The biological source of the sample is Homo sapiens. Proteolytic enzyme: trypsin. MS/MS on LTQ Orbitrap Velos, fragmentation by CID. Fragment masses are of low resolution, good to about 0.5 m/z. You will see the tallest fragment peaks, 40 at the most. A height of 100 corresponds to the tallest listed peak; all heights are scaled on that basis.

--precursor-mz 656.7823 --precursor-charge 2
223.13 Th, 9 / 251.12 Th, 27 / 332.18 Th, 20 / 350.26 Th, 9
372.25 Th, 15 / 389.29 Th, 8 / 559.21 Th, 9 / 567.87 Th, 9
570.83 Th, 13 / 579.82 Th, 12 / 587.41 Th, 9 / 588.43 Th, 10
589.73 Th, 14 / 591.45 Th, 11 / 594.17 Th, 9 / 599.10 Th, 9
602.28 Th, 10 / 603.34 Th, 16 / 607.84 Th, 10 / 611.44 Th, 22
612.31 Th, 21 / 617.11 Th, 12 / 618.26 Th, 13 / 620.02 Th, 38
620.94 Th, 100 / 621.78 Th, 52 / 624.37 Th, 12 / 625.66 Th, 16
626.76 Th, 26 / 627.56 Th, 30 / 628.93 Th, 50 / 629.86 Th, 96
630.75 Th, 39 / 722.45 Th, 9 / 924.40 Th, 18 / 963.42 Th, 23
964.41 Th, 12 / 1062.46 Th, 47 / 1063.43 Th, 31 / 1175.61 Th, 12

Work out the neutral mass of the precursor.
(m/z − 1.00728) × 2 = 1311.550 Da.

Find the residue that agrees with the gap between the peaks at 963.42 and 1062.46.
The two peaks differ by 99.04; this matches valine (V), residue mass 99.07.

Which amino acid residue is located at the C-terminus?
Residue: lysine (K).

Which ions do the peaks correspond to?
223.13 [a2], 251.12 [b2], 332.18 [b3-H2O], 350.26 [b3], 372.25 [y3-NH3], 389.29 [y3], 588.43 [y9++], 591.45 [y5], 722.45 [b5], 924.40 [b7], 963.42 [y7], 964.41 [y7 isotope], 1062.46 [y8], 1063.43 [y8 isotope], 1175.61 [y9]

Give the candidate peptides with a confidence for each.
HLVY[Phospho]ESDQNK, probability 0.85; alternatively HLVYES[Phospho]DQNK, probability 0.15

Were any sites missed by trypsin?
No missed sites.

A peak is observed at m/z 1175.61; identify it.
Ion: y9. m/z: 1175.61. Corresponds to the last 9 residues (LVYESDQNK), charge 1+.